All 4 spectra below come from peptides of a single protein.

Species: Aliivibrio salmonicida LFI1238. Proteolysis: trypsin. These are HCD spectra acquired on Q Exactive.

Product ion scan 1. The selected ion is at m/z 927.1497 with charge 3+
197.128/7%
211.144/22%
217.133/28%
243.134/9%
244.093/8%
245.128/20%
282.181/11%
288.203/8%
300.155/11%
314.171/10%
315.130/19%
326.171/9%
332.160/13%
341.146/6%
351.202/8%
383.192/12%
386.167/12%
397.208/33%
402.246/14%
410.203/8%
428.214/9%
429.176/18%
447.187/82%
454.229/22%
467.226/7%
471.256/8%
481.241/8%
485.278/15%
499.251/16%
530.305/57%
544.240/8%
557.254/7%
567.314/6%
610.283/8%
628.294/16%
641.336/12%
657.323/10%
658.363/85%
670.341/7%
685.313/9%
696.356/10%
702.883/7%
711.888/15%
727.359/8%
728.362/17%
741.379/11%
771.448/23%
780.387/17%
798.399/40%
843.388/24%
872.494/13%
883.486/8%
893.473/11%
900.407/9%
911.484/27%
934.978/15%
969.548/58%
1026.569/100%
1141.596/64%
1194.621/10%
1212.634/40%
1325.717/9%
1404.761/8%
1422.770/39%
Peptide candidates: {"AGADALELGIPFSDPLADGPTIQGANIR": 0.99}
Fragment matches:
| m/z | ion |
|---|---|
| 288.203 | y2 |
| 402.246 | y3 |
| 530.305 | y5 |
| 658.363 | y6 |
| 771.448 | y7 |
| 872.494 | y8 |
| 969.548 | y9 |
| 485.278 | y9^2 |
| 1026.569 | y10 |
| 1141.596 | y11 |
| 1212.634 | y12 |
| 1325.717 | y13 |
| 1422.770 | y14 |
| 711.888 | y14^2 |
| 934.978 | y18^2 |
| 315.130 | b4 |
| 386.167 | b5 |
| 499.251 | b6 |
| 628.294 | b7 |
| 741.379 | b8 |
| 798.399 | b9 |
| 911.484 | b10 |
| 641.336 | y6-17 |
| 1194.621 | y12-18 |
| 1404.761 | y14-18 |
| 702.883 | y14-18^2 |
| 481.241 | b6-18 |
| 610.283 | b7-18 |
| 780.387 | b9-18 |
| 893.473 | b10-18 |
| 471.256 | a6 |
| 883.486 | a10 |
| 211.144 | IP internal |
| 217.133 | PF-28 internal |
| 243.134 | LE internal |
| 244.093 | GAD internal |
| 245.128 | PF internal |
| 282.181 | PLA internal |
| 300.155 | DAL internal |
| 314.171 | ALE internal |
| 326.171 | DPL internal |
| 332.160 | PFS internal |
| 341.146 | ADGP internal |
| 397.208 | DPLA internal |
| 447.187 | PFSD internal |
| 454.229 | PLADG internal |
| 544.240 | PFSDP internal |
| 657.323 | PFSDPL internal |

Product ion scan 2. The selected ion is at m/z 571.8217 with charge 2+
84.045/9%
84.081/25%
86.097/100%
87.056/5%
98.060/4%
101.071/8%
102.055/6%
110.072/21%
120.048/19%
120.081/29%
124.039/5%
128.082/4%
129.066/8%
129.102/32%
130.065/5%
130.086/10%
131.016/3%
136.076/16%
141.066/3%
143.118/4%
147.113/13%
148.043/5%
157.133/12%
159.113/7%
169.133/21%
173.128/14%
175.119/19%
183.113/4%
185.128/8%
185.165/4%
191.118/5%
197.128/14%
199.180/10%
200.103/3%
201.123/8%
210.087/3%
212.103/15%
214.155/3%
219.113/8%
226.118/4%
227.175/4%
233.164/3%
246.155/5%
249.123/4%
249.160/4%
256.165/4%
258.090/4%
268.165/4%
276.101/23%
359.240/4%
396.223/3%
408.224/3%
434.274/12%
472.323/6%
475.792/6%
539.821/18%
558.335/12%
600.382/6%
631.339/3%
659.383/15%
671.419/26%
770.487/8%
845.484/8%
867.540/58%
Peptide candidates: {"AGM[+15.9949]PVAQLLAR": 0.99}
Fragment matches:
| m/z | ion |
|---|---|
| 175.119 | y1 |
| 246.155 | y2 |
| 359.240 | y3 |
| 472.323 | y4 |
| 600.382 | y5 |
| 671.419 | y6 |
| 770.487 | y7 |
| 867.540 | y8 |
| 434.274 | y8^2 |
| 129.066 | b2 |
| 276.101 | b3 |
| 212.103 | b3-64 |
| 258.090 | b3-18 |
| 408.224 | b5-64 |
| 101.071 | a2 |
| 539.821 | precursor-64^2 |
| 268.165 | PVA internal |
| 396.223 | PVAQ internal |
| 84.045 | Imm-Q-17 |
| 86.097 | Imm-L/I |

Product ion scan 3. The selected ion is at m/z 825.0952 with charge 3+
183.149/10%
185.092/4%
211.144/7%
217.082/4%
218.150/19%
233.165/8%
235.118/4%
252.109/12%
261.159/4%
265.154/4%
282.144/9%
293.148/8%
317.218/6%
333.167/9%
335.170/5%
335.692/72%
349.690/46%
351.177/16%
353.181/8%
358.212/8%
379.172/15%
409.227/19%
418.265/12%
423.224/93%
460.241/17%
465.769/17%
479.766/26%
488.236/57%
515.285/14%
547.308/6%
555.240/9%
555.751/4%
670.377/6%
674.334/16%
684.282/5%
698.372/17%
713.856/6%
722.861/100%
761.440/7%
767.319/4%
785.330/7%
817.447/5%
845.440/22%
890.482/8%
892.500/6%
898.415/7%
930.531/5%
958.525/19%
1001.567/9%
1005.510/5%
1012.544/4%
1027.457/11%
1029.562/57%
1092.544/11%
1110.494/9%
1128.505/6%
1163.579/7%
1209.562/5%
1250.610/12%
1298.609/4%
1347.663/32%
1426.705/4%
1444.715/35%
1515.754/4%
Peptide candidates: {"HNVHPIFIAPPSASDETLETVAK": 0.99}
Fragment matches:
| m/z | ion |
|---|---|
| 218.150 | y2 |
| 317.218 | y3 |
| 418.265 | y4 |
| 547.308 | y5 |
| 761.440 | y7 |
| 890.482 | y8 |
| 1005.510 | y9 |
| 1092.544 | y10 |
| 1163.579 | y11 |
| 1250.610 | y12 |
| 1347.663 | y13 |
| 674.334 | y13^2 |
| 1444.715 | y14 |
| 722.861 | y14^2 |
| 1515.754 | y15 |
| 252.109 | b2 |
| 351.177 | b3 |
| 488.236 | b4 |
| 293.148 | b5^2 |
| 698.372 | b6 |
| 349.690 | b6^2 |
| 845.440 | b7 |
| 423.224 | b7^2 |
| 958.525 | b8 |
| 479.766 | b8^2 |
| 1029.562 | b9 |
| 515.285 | b9^2 |
| 265.154 | y5-18^2 |
| 1426.705 | y14-18 |
| 713.856 | y14-18^2 |
| 333.167 | b3-18 |
| 1012.544 | b9-17 |
| 460.241 | a4 |
| 670.377 | a6 |
| 817.447 | a7 |
| 930.531 | a8 |
| 1001.567 | a9 |
| 183.149 | PI-28 internal |
| 185.092 | PS internal |
| 211.144 | PI internal |
| 233.165 | IF-28 internal |
| 235.118 | HP internal |
| 261.159 | IF internal |
| 282.144 | PPS internal |
| 353.181 | APPS internal |
| 358.212 | PIF internal |
| 555.240 | PPSASD internal |

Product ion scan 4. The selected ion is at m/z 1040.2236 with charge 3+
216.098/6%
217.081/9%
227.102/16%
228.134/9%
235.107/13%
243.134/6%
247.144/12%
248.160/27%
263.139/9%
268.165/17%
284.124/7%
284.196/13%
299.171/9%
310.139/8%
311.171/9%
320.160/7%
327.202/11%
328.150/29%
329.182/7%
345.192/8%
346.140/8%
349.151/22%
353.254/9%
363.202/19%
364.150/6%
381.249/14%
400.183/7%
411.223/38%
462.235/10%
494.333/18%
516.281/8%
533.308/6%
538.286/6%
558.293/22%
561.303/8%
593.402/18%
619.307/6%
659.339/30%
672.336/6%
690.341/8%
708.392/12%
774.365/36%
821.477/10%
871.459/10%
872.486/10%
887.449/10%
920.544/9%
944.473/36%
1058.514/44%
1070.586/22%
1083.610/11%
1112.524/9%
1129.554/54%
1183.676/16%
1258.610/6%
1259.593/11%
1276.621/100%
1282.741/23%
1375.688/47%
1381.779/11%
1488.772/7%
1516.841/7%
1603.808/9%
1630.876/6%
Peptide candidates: {"AKYPETPIGLLVYANLVFANGIDTFYTK": 0.99}
Fragment matches:
| m/z | ion |
|---|---|
| 248.160 | y2 |
| 411.223 | y3 |
| 558.293 | y4 |
| 659.339 | y5 |
| 774.365 | y6 |
| 887.449 | y7 |
| 944.473 | y8 |
| 1058.514 | y9 |
| 1129.554 | y10 |
| 1276.621 | y11 |
| 1375.688 | y12 |
| 1488.772 | y13 |
| 363.202 | b3 |
| 690.341 | b6 |
| 1070.586 | b10 |
| 1183.676 | b11 |
| 1282.741 | b12 |
| 1516.841 | b14 |
| 1630.876 | b15 |
| 872.486 | b16^2 |
| 1112.524 | y10-17 |
| 1258.610 | y11-18 |
| 1259.593 | y11-17 |
| 345.192 | b3-18 |
| 672.336 | b6-18 |
| 217.081 | DT internal |
| 227.102 | PE internal |
| 228.134 | NL internal |
| 235.107 | YA internal |
| 247.144 | VF internal |
| 263.139 | VY internal |
| 268.165 | PIG internal |
| 284.196 | IGL internal |
| 299.171 | ANL internal |
| 310.139 | PET-18 internal |
| 327.202 | NLV internal |
| 328.150 | PET internal |
| 346.140 | DTF-18 internal |
| 349.151 | YAN internal |
| 364.150 | DTF internal |
| 381.249 | PIGL internal |
| 400.183 | NGID internal |
| 462.235 | YANL internal |
| 494.333 | PIGLL internal |
| 538.286 | PETPI internal |
| 593.402 | PIGLLV internal |

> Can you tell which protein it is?
Tryptophan synthase alpha chain (trpA, B6EJA2).

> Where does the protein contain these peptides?
AGADALELGIPFSDPLADGPTIQGANIR (43-70), AKYPETPIGLLVYANLVFANGIDTFYTK (90-117), HNVHPIFIAPPSASDETLETVAK (146-168), AGMPVAQLLAR (189-199).

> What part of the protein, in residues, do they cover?
Coverage by residue: 90 of 268 (34%).